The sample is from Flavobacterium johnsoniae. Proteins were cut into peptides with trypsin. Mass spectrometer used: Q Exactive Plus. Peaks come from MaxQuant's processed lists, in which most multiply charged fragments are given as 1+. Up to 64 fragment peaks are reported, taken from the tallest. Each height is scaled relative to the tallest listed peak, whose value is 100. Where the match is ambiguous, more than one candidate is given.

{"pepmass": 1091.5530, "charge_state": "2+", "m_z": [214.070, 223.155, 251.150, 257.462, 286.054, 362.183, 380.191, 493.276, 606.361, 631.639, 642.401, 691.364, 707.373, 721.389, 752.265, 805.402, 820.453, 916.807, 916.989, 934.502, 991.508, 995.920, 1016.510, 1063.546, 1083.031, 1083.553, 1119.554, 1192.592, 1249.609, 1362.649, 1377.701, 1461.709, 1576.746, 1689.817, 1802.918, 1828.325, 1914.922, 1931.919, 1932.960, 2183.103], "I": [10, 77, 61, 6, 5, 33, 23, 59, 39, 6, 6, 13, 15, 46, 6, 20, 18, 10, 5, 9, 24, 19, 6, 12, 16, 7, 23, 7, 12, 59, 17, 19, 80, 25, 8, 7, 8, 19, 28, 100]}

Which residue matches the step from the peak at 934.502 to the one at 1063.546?
The interval measures 129.044 and matches glutamate (E), residue mass 129.043.

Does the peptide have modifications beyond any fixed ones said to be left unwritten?
No, nothing to report.

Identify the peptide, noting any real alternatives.
HIELIDVNEGASVNSNETIK (confidence 99%)

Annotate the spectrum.
| m/z | ion |
|---|---|
| 691.36 | y6 |
| 805.40 | y7 |
| 991.51 | y9 |
| 1119.55 | y11 |
| 1362.65 | y13 |
| 1461.71 | y14 |
| 1576.75 | y15 |
| 1689.82 | y16 |
| 1802.92 | y17 |
| 1931.92 | y18 |
| 251.15 | b2 |
| 380.19 | b3 |
| 493.28 | b4 |
| 606.36 | b5 |
| 721.39 | b6 |
| 820.45 | b7 |
| 934.50 | b8 |
| 1063.55 | b9 |
| 1377.70 | b13 |
| 1914.92 | y18-17 |
| 362.18 | b3-18 |
| 223.16 | a2 |
| 1083.03 | parent-17(2+) |

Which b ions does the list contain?
b2, b3, b4, b5, b6, b7, b8, b9 and b13.